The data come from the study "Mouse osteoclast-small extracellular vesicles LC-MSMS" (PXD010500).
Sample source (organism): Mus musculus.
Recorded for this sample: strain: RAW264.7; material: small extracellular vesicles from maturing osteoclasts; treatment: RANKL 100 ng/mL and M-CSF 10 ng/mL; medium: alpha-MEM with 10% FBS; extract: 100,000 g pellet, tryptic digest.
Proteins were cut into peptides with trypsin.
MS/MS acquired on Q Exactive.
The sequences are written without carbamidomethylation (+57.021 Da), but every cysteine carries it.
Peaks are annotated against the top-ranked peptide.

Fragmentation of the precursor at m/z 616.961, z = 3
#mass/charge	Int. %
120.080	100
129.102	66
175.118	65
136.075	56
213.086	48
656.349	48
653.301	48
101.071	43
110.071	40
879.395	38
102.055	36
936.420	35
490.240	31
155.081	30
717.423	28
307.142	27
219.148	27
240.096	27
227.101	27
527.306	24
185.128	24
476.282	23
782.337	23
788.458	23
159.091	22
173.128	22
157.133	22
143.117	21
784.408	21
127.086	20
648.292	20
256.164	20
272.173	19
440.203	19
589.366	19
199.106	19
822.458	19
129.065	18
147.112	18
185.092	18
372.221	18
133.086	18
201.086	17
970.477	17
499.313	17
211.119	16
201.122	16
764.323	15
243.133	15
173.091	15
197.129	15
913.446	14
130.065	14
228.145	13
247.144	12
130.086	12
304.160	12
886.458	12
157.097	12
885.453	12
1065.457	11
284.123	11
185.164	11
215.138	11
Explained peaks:
mz,ion
101.071,imm(Q)
102.055,imm(E)
136.075,imm(Y)
159.091,imm(W)
175.118,y1
211.119,b2-NH3
228.145,b2
284.123,internal EGP
304.160,y2
440.203,y6^2
490.240,y3
499.313,a4
527.306,b4
653.301,y4
656.349,b5
764.323,y5-H2O
782.337,y5
784.408,b6
879.395,y6
885.453,a7
886.458,a7 M+1
913.446,b7
936.420,y7
970.477,b8
1065.457,y8
Best match: ARWIEQEGPEYWER
Confidence: 99%
Alternative assignments: none
Matched intensity: 42%
Precursor neutral mass: 1847.861 Da
Order taken from the database: A1-R2, W3-I4